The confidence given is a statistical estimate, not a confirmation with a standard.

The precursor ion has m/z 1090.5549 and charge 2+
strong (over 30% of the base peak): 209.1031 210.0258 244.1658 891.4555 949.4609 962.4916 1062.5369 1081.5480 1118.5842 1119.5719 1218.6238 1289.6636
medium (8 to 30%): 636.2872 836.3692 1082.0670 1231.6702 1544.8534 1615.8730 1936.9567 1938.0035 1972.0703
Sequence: HAGNNAAAELLGVAPTAYSQPK (prob. 0.90)
Chemical formula: C95H150N28O31
Monoisotopic mass: 2179.1022 Da
Error: -3.2 ppm
Intensity explained: 91%
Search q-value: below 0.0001
Protein: Pyridine nucleotide-disulphide oxidoreductase family protein (PP_2867, Q88IY2)
Residues: 315-336
Taxon: Pseudomonas putida
Precursor neutral mass: 2179.095 Da
What each peak is:
m/z 209.1031: b_2
m/z 244.1658: y_2
m/z 636.2872: b_7
m/z 836.3692: b_9
m/z 891.4555: y_8
m/z 949.4609: b_10
m/z 962.4916: y_9
m/z 1062.5369: b_11
m/z 1081.5480: prec-H2O(2+)
m/z 1118.5842: y_11
m/z 1119.5719: b_12
m/z 1218.6238: b_13
m/z 1231.6702: y_12
m/z 1289.6636: b_14
m/z 1544.8534: y_15
m/z 1615.8730: y_16
m/z 1936.9567: b_20

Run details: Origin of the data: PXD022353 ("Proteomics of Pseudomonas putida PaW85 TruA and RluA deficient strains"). The sample analysed here came from Pseudomonas putida KT2440. Sample details: strain: PaW85 (KT2440 isogenic); material: whole cells; genotype: rluA deletion; medium: M9 glucose + casamino acids; time: mid-log phase. Digestion: trypsin. Acquired on LTQ Orbitrap XL.